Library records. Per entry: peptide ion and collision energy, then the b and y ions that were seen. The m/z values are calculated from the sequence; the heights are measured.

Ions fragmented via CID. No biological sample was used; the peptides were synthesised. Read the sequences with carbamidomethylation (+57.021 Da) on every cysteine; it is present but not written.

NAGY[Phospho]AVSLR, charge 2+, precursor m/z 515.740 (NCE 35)
[175.119,3%] (y1)
[186.087,17%] (b2)
[243.109,2%] (b3)
[288.203,5%] (y2)
[375.235,35%] (y3)
[423.199,13%] (y7 2+)
[458.718,25%] (y8 2+)
[474.303,9%] (y4)
[486.138,13%] (b4)
[545.341,18%] (y5)
[557.176,6%] (b5)
[656.244,15%] (b6)
[743.276,2%] (b7)
[788.370,15%] (y6)
[845.392,100%] (y7)
[856.360,3%] (b8)

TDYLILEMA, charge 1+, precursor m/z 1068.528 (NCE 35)
[493.229,4%] (b4)
[576.306,2%] (y5)
[606.313,11%] (b5)
[689.390,1%] (y6)
[719.397,15%] (b6)
[848.440,51%] (b7)
[852.454,1%] (y7)
[979.480,100%] (b8)

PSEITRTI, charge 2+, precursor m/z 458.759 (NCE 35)
[185.092,33%] (b2)
[233.150,7%] (y2)
[314.135,41%] (b3)
[342.687,7%] (b6 2+)
[389.251,22%] (y3)
[393.211,74%] (b7 2+)
[427.219,37%] (b4)
[490.298,81%] (y4)
[603.382,74%] (y5)
[684.367,11%] (b6)
[732.425,100%] (y6)
[785.415,7%] (b7)
[819.457,70%] (y7)

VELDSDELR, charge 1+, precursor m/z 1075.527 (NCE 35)
[417.246,26%] (y3)
[457.229,1%] (b4)
[532.273,2%] (y4)
[619.305,100%] (y5)
[659.288,2%] (b6)
[734.332,6%] (y6)
[788.331,3%] (b7)
[847.416,72%] (y7)
[901.415,2%] (b8)

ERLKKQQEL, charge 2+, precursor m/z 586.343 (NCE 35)
[286.151,9%] (b2)
[392.245,4%] (b6 2+)
[399.235,4%] (b3)
[456.275,23%] (b7 2+)
[517.262,4%] (y4)
[520.796,100%] (b8 2+)
[521.822,53%] (y8 2+)
[527.330,32%] (b4)
[645.357,21%] (y5)
[655.425,38%] (b5)
[773.452,4%] (y6)
[783.484,18%] (b6)
[886.536,12%] (y7)
[911.542,8%] (b7)

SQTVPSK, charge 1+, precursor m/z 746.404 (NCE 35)
[234.145,5%] (y2)
[317.146,3%] (b3)
[331.198,100%] (y3)
[416.214,2%] (b4)
[430.266,6%] (y4)
[513.267,3%] (b5)
[531.314,7%] (y5)
[600.299,9%] (b6)

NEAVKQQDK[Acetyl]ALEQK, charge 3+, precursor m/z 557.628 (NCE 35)
[244.093,13%] (b2)
[275.171,2%] (y2)
[315.130,9%] (b3)
[379.724,1%] (y6 2+)
[404.214,3%] (y3)
[414.198,5%] (b4)
[457.222,1%] (b8 2+)
[517.298,3%] (y4)
[542.293,2%] (b5)
[577.794,2%] (b10 2+)
[588.335,5%] (y5)
[629.344,19%] (y10 2+)
[634.336,2%] (b11 2+)
[670.352,4%] (b6)
[678.878,31%] (y11 2+)
[698.857,2%] (b12 2+)
[714.396,100%] (y12 2+)
[758.441,3%] (y6)
[762.886,2%] (b13 2+)
[778.918,2%] (y13 2+)
[873.468,1%] (y7)

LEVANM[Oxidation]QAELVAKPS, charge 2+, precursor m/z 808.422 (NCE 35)
[243.134,6%] (b2)
[331.198,36%] (y3)
[342.202,5%] (b3)
[372.219,2%] (y7 2+)
[402.235,39%] (y4)
[407.737,1%] (y8 2+)
[413.239,6%] (b4)
[501.303,39%] (y5)
[527.282,5%] (b5)
[545.284,5%] (y10 2+)
[602.306,5%] (y11 2+)
[614.387,26%] (y6)
[637.824,6%] (y12 2+)
[674.318,10%] (b6)
[687.358,36%] (y13 2+)
[707.374,17%] (b13 2+)
[743.430,20%] (y7)
[751.880,31%] (y14 2+)
[755.900,100%] (b14 2+)
[814.467,3%] (y8)
[873.413,16%] (b8)
[942.525,10%] (y9)
[1002.456,23%] (b9)
[1089.561,13%] (y10)
[1115.540,44%] (b10)
[1203.604,22%] (y11)
[1214.609,80%] (b11)
[1274.641,23%] (y12)
[1285.646,86%] (b12)
[1373.709,6%] (y13)
[1413.741,64%] (b13)

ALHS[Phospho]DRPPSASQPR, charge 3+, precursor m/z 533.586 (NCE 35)
[272.172,3%] (y2)
[322.187,15%] (b3)
[323.169,3%] (y6 2+)
[371.696,6%] (y7 2+)
[380.661,15%] (b6 2+)
[420.222,74%] (y8 2+)
[429.187,3%] (b7 2+)
[477.713,12%] (b8 2+)
[487.262,9%] (y4)
[489.186,18%] (b4)
[498.273,100%] (y9 2+)
[555.786,24%] (y10 2+)
[558.299,3%] (y5)
[604.213,18%] (b5)
[639.285,24%] (y11 2+)
[645.331,3%] (y6)
[707.815,21%] (y12 2+)
[742.384,6%] (y7)
[760.314,15%] (b6)
[839.437,15%] (y8)

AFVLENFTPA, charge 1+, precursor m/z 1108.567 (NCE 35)
[431.265,1%] (b4)
[549.267,2%] (y5)
[560.308,2%] (b5)
[674.351,4%] (b6)
[678.309,2%] (y6)
[791.393,4%] (y7)
[821.419,18%] (b7)
[890.462,2%] (y8)
[922.467,100%] (b8)
[1019.520,21%] (b9)
[1037.530,4%] (y9)